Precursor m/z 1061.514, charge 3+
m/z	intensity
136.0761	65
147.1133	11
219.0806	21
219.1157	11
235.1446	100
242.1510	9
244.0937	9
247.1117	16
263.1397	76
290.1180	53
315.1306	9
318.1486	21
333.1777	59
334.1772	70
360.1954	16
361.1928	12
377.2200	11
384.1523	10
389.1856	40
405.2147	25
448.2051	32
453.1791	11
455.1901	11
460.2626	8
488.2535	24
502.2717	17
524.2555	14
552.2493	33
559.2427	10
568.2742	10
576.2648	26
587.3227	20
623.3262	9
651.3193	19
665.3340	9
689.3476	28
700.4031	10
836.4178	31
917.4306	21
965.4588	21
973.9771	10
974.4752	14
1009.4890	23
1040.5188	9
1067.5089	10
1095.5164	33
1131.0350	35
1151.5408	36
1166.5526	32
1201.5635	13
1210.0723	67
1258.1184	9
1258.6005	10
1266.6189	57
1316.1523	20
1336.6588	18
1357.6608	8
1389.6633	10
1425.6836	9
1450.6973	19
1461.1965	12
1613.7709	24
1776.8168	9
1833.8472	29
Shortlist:
1. YVAAM[Oxidation]VLSAAGDALGYYNGKWEFLQDGEK (0.99)
Modifications: oxidation on M5
Formula: C145H212N34O45S
Calculated monoisotopic mass: 3181.5067 Da
Cleavages seen: 24 of 28
From protein: ADP-ribosylhydrolase ARH1 (ADPRH, P54922)
Taxon: Homo sapiens
Precursor neutral mass: 3181.520 Da
Residues whose order the peaks leave open: Y1-V2, G11-D12, G19-K20, G27-E28
Ions assigned:
136.0761	65	immonium Y
147.1133	11	y(1)
219.0806	21	int(AM[Oxidation])
219.1157	11	int(M[Oxidation]V-CO)
235.1446	100	a(2)
242.1510	9	int(LQ)
244.0937	9	int(QD)
247.1117	16	int(M[Oxidation]V)
263.1397	76	b(2)
290.1180	53	int(AAM[Oxidation])
315.1306	9	int(AAGD)
318.1486	21	int(AM[Oxidation]V)
333.1777	59	y(3)
334.1772	70	b(3)
360.1954	16	int(M[Oxidation]VL)
361.1928	12	?
377.2200	11	a(4)
384.1523	10	?
389.1856	40	int(VAAM[Oxidation])
405.2147	25	b(4)
448.2051	32	y(4)
453.1791	11	?
455.1901	11	?
460.2626	8	?
488.2535	24	b(5)-CH4SO
502.2717	17	?
524.2555	14	a(5)
552.2493	33	b(5)
559.2427	10	y(5)-NH3
568.2742	10	?
576.2648	26	y(5)
587.3227	20	b(6)-CH4SO
623.3262	9	a(6)
651.3193	19	b(6)
665.3340	9	?
689.3476	28	y(6)
700.4031	10	b(7)-CH4SO
836.4178	31	y(7)
917.4306	21	y(15)(2+)
965.4588	21	y(8)
973.9771	10	y(16)(2+)
974.4752	14	y(16)(2+) isotope
1009.4890	23	y(17)(2+)
1040.5188	9	?
1067.5089	10	?
1095.5164	33	y(19)(2+)
1131.0350	35	y(20)(2+)
1151.5408	36	y(9)
1166.5526	32	y(21)(2+)
1201.5635	13	y(22)-NH3(2+)
1210.0723	67	y(22)(2+)
1258.1184	9	?
1258.6005	10	?
1266.6189	57	y(23)(2+)
1316.1523	20	y(24)(2+)
1336.6588	18	y(11)
1357.6608	8	y(25)-CH4SO(2+)
1389.6633	10	y(25)(2+)
1425.6836	9	b(26)(2+)
1450.6973	19	y(12)
1461.1965	12	?
1613.7709	24	y(13)
1776.8168	9	y(14)
1833.8472	29	y(15)

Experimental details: In terms of species, the sample is from Homo sapiens. The peptides come from proteins digested with trypsin. The experiment used HCD for fragmentation.